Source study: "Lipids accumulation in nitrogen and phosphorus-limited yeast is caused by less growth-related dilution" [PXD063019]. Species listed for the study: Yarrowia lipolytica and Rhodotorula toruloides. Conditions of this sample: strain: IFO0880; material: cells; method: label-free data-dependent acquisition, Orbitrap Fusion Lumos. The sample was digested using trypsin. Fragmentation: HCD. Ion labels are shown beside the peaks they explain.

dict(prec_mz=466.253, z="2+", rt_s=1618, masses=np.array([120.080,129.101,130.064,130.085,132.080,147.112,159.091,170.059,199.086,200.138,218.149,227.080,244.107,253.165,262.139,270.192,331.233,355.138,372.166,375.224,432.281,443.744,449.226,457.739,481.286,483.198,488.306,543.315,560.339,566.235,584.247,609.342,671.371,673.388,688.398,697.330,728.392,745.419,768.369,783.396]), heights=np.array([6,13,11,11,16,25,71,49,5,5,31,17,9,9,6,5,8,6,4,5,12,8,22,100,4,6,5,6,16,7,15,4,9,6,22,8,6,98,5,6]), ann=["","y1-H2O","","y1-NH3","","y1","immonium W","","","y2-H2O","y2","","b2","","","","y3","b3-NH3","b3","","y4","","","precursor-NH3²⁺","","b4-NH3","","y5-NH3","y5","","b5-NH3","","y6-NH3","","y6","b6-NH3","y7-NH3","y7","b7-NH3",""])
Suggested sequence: WGQQTIAK
ID confidence: 99%
Chemical formula: C42H66N12O12; Calculated monoisotopic mass: 930.4923 Da; Share of listed intensity explained: 72%; Cleavages seen: 7 of 7; Neutral mass: 930.491 Da; Stretches of unproven order: none